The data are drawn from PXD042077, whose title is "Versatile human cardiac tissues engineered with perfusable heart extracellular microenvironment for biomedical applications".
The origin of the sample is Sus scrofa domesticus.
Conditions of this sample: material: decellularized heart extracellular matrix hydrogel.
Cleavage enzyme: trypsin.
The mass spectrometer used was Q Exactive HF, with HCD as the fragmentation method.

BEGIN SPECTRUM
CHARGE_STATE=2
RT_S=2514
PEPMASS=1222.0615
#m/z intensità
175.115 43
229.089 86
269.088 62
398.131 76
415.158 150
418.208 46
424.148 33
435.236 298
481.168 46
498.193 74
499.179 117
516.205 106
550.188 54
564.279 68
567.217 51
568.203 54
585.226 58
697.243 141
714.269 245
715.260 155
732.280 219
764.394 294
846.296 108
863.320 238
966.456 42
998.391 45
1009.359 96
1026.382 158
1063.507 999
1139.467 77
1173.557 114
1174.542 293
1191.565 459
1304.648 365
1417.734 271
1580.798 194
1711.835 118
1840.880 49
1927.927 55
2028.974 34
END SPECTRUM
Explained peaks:
269.088	b3-NH3
398.131	b4-NH3
415.158	b4
418.208	y3-NH3
435.236	y3
498.193	b5-H2O
499.179	b5-NH3
516.205	b5
564.279	y4
585.226	b6-H2O
714.269	b7-H2O
715.260	b7-NH3
732.280	b7
764.394	y6
846.296	b8-NH3
863.320	b8
966.456	y8
998.391	a9
1009.359	b9-NH3
1026.382	b9
1063.507	y9
1139.467	b10
1173.557	y10-H2O
1174.542	y10-NH3
1191.565	y10
1304.648	y11
1417.734	y12
1580.798	y13
1711.835	y14
1840.880	y15
1927.927	y16
2028.974	y17
Matches:
  [Carbamidomethyl]-NGGETSEMYLIQPSDSIEPYR 0.45
  NGGE[Carbamidomethyl]TSEMYLIQPSDSIEPYR 0.05